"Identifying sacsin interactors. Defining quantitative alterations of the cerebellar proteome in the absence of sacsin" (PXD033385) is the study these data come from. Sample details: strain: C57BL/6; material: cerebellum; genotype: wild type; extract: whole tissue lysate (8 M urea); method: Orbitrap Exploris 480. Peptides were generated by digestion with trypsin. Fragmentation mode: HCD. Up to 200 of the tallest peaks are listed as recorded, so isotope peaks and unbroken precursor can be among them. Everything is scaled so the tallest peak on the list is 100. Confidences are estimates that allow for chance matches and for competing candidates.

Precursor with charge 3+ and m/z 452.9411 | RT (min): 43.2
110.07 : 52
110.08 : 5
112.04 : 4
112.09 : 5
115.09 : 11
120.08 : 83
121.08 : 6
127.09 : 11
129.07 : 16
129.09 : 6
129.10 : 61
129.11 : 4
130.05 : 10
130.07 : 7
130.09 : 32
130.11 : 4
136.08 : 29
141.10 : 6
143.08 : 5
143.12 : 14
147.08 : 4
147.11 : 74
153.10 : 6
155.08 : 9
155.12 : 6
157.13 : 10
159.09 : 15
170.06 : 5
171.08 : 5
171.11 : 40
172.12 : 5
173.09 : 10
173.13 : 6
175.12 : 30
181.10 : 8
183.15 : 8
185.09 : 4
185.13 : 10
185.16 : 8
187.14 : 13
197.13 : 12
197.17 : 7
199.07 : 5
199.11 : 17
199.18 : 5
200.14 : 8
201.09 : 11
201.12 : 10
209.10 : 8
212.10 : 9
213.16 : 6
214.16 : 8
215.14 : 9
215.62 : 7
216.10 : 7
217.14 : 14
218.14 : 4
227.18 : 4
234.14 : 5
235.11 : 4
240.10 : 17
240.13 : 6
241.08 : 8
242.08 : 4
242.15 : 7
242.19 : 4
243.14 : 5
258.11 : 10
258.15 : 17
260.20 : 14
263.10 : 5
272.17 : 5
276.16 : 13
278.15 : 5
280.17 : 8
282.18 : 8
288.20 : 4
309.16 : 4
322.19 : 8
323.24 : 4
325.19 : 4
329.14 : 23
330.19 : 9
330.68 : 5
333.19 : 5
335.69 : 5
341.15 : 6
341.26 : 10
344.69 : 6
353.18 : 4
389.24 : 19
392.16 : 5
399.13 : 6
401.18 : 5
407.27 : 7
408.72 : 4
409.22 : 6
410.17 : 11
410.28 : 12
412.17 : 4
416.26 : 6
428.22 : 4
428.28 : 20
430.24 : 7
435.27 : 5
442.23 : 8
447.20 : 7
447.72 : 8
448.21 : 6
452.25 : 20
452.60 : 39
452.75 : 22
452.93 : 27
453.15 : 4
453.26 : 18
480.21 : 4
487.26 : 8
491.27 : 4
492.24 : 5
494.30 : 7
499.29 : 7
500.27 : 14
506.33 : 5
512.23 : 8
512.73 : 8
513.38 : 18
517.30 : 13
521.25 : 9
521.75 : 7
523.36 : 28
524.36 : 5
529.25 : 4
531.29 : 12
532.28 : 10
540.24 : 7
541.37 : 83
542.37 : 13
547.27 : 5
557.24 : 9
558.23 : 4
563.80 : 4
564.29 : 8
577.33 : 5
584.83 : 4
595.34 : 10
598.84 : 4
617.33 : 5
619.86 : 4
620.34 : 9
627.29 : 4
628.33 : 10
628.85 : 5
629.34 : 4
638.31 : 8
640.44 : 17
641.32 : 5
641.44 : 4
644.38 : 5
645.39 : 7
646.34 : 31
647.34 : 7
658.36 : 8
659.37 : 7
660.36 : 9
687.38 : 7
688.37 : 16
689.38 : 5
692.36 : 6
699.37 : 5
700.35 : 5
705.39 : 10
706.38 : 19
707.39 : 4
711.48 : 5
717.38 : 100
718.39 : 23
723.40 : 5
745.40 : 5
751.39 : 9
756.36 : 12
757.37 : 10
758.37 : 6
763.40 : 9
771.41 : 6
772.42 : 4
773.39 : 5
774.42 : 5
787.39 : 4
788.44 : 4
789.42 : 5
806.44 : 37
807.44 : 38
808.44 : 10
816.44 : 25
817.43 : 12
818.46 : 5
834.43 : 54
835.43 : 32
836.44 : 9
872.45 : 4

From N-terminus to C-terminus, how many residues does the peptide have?
Length: 12 residues.

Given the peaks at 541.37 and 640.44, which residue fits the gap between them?
The gap amounts to 99.07; the matching residue is valine (V) at residue mass 99.07.

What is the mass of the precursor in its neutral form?
Taking the proton mass 1.00728 off the m/z and then multiplying by 3 gives 1355.801 Da.

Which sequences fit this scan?
1. KLVSIVAEQLEK 0.99

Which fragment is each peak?
147.11: y1 | 276.16: y2 | 389.24: y3 | 517.30: y4 | 646.34: y5 | 717.38: y6 | 816.44: y7 | 242.19: b2 | 341.26: b3 | 428.28: b4 | 541.37: b5 | 640.44: b6 | 711.48: b7 | 129.10: y1-H2O | 130.09: y1-NH3 | 258.15: y2-H2O | 130.07: y2-NH3++ | 499.29: y4-H2O | 500.27: y4-NH3 | 628.33: y5-H2O | 699.37: y6-H2O | 700.35: y6-NH3 | 323.24: b3-H2O | 410.28: b4-H2O | 523.36: b5-H2O | 513.38: a5 | 329.14: int(AEQ) | 442.23: int(AEQL) | 524.36: b5-H2O 13C | 542.37: b5 13C | 629.34: y5-H2O 13C | 641.44: b6 13C | 647.34: y5 13C | 718.39: y6 13C

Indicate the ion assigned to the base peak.
The ion observed at m/z 717.38 is y6. It represents the last 6 residues (AEQLEK), charge 1+.

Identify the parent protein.
UDP-N-acetylglucosamine--peptide N-acetylglucosaminyltransferase 110 kDa subunit (Ogt, Q8CGY8, Mus musculus), residues 488 to 499.

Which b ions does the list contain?
b2, b3, b4, b5, b6 and b7.

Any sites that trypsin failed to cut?
1, located after K1.